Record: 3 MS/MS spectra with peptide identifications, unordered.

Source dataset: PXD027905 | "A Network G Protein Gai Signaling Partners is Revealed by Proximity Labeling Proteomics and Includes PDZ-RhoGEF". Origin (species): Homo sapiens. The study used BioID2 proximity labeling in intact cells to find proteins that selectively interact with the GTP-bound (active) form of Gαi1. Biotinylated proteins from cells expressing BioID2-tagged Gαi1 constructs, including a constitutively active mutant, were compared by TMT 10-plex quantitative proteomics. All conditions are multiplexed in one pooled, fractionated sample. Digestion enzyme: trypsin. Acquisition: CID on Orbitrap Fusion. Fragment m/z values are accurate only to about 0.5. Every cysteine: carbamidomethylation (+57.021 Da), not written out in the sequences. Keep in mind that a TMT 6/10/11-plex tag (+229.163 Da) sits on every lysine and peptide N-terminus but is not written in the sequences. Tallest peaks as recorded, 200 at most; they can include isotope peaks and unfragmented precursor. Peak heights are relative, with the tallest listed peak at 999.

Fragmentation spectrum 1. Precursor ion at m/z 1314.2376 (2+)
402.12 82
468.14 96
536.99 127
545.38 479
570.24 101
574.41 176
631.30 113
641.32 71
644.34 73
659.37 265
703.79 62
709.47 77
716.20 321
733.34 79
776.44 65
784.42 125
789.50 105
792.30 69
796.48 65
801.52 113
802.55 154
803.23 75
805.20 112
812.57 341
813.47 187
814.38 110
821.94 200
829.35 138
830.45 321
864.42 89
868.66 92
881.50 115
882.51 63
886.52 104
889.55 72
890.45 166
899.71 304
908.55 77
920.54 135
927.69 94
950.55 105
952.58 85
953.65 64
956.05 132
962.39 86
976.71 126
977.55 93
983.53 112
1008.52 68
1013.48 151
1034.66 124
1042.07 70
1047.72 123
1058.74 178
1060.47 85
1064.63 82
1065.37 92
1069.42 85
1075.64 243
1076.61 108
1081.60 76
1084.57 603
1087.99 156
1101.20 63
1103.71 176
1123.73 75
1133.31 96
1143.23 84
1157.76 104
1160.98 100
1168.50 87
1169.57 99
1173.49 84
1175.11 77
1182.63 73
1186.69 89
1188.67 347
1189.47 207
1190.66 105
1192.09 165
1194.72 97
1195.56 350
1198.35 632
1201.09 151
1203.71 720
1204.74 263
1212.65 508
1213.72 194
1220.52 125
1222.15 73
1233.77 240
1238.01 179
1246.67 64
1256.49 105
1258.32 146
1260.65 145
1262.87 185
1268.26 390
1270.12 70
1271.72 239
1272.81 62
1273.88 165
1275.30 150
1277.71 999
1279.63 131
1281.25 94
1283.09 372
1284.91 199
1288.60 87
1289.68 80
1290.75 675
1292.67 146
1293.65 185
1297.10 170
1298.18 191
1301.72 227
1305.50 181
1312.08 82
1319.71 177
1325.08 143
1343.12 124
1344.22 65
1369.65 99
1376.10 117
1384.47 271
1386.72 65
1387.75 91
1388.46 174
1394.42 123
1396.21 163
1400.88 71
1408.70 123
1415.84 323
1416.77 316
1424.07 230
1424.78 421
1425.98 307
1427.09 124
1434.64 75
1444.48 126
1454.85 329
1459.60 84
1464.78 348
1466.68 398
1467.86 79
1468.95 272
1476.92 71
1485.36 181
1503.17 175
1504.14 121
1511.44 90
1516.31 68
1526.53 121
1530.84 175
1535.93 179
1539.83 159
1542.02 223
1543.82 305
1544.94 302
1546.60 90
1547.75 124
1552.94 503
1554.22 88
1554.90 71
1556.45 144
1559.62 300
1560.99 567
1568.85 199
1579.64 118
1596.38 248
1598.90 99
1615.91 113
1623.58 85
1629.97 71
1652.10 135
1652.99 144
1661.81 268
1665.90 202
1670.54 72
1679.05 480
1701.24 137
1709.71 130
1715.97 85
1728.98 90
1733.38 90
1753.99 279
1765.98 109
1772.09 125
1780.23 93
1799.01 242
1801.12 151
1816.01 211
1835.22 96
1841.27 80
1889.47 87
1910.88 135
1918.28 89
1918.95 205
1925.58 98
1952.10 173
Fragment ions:
644.34  y6
812.57  y8 +PA
899.71  y9 +S
1013.48  y10 +N
1084.57  y11 +A
1212.65  y12 +Q
1424.78  y14 +LV
1552.94  y15 +Q
1652.10  y16 +V
1799.01  y17 +F
1042.07  y20(2+) +NGI
545.38  b3 +SID
659.37  b4 +N
716.20  b5 +G
829.35  b6 +I
1075.64  b8 +FV
1203.71  b9 +Q
1415.84  b11 +LV
1543.82  b12 +Q
1728.98  b14 +AN
1816.01  b15 +S
641.32  b4-18
1186.69  b9-17
631.30  a4
801.52  a6
1305.50  precursor-18(2+)
813.47  y8 iso1
1076.61  b8 iso1
1204.74  b9 iso1
1213.72  y12 iso1
1416.77  b11 iso1
1544.94  b12 iso1
1652.99  y16 iso1
Candidate peptides:
1. SIDNGIFVQLVQANSPASLVGLR (prob. 0.99)
Modified residues: only the fixed ones
Matched intensity: 25%
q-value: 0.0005
Protein match: Syntenin-1 (SDCBP, O00560)
Residues: 131-153

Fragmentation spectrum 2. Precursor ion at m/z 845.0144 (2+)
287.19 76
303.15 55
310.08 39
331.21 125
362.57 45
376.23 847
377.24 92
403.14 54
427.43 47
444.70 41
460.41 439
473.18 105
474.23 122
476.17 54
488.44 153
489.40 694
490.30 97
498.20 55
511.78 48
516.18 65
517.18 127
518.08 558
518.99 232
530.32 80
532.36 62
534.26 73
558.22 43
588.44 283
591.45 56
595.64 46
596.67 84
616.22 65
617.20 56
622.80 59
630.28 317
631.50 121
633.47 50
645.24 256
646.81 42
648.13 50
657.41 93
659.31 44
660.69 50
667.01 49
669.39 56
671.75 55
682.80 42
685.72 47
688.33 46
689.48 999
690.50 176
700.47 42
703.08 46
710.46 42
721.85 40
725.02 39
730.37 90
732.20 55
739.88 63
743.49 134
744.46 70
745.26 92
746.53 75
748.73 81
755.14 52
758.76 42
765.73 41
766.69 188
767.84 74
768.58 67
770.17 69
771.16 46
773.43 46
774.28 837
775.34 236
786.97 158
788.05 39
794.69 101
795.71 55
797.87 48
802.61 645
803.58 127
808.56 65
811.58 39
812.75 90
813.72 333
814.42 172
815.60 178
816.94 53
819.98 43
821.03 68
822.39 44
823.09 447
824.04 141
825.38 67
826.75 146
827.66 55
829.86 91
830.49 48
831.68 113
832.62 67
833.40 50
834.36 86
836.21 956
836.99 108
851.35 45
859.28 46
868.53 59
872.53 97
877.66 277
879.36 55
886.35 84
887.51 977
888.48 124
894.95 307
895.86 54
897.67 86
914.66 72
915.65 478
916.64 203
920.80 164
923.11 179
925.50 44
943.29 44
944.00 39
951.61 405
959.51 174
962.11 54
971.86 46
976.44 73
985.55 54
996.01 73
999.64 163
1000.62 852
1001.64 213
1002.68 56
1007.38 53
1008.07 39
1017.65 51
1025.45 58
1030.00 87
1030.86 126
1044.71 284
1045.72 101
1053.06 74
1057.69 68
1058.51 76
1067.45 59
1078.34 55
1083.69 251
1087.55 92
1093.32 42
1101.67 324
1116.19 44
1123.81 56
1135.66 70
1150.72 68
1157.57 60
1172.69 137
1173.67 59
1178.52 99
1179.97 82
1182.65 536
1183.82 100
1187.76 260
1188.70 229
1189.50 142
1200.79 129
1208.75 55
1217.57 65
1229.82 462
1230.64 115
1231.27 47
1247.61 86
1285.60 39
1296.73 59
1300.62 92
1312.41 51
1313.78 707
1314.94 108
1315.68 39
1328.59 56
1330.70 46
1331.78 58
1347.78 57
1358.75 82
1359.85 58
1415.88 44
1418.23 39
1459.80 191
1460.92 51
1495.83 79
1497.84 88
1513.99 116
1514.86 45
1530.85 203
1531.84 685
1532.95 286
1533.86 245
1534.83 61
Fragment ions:
376.23  y1 +K
489.40  y2 +I
588.44  y3 +V
689.48  y4 +T
802.61  y5 +I
915.65  y6 +L
1044.71  y7 +E
1172.69  y8 +Q
1229.82  y9 +G
1358.75  y10 +E
331.21  b1 +T
460.41  b2 +E
517.18  b3 +G
645.24  b4 +Q
774.28  b5 +E
887.51  b6 +L
1000.62  b7 +I
1101.67  b8 +T
1200.79  b9 +V
1313.78  b10 +I
897.67  y6-18
1083.69  b8-18
1182.65  b9-18
1296.73  b10-17
303.15  a1
836.21  precursor-18(2+)
377.24  y1 iso1
490.30  y2 iso1
690.50  y4 iso1
775.34  b5 iso1
803.58  y5 iso1
888.48  b6 iso1
916.64  y6 iso1
1001.64  b7 iso1
1045.72  y7 iso1
1173.67  y8 iso1
1183.82  b9-18 iso1
1230.64  y9 iso1
1314.94  b10 iso1
1359.85  y10 iso1
Candidate peptides:
1. TEGQELITVIK (prob. 0.99)
Modified residues: only the fixed ones
Matched intensity: 47%
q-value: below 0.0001
Protein match: Interferon gamma receptor 1 (IFNGR1, P15260)
Residues: 440-450

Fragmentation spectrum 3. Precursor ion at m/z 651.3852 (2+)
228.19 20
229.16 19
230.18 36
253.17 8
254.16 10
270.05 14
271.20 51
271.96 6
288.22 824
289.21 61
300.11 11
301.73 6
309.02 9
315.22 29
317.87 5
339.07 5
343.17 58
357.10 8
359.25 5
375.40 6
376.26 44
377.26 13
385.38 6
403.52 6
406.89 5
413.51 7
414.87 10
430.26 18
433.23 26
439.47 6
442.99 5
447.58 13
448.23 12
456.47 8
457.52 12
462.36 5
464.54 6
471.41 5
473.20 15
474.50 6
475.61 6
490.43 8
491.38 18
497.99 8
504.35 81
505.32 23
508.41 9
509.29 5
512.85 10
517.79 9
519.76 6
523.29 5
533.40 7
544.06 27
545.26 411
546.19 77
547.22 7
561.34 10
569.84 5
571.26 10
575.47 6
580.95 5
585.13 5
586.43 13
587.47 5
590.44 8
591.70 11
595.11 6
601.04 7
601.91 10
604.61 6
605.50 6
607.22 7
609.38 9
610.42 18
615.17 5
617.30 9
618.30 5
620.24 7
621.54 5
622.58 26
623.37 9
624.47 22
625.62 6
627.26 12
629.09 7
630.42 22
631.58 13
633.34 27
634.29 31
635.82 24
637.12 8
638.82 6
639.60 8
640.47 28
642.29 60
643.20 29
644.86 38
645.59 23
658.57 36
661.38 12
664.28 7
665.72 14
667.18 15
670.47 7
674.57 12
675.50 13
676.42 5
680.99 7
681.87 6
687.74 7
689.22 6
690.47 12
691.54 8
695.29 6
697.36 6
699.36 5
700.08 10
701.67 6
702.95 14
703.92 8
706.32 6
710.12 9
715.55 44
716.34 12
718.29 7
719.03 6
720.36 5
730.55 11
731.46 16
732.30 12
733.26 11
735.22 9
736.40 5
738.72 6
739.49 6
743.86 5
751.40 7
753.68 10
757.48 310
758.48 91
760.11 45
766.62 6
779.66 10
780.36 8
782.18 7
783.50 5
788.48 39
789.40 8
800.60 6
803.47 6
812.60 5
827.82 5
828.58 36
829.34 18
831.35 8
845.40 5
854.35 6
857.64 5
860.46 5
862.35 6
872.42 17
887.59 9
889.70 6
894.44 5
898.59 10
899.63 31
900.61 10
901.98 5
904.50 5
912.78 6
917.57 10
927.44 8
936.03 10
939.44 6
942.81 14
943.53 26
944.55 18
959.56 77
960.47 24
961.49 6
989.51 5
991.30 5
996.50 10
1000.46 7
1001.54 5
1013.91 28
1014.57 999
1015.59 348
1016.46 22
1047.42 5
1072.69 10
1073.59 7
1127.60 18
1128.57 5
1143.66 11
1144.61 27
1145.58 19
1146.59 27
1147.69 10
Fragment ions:
288.22  y2 +LR
757.48  y7
959.56  y9 +SD
343.17  b1 +I
545.26  b3 +SD
658.57  b4 +I
715.55  b5 +G
828.58  b6 +L
899.63  b7 +A
1014.57  b8 +D
271.20  y2-17
640.47  b4-18
315.22  a1
630.42  a4
546.19  b3 iso1
758.48  y7 iso1
900.61  b7 iso1
960.47  y9 iso1
1015.59  b8 iso1
Candidate peptides:
1. ISDIGLADLR (prob. 0.99)
Modified residues: only the fixed ones
Matched intensity: 62%
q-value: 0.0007
Protein match: ATP-binding cassette sub-family C member 5 (ABCC5, O15440)
Residues: 1258-1267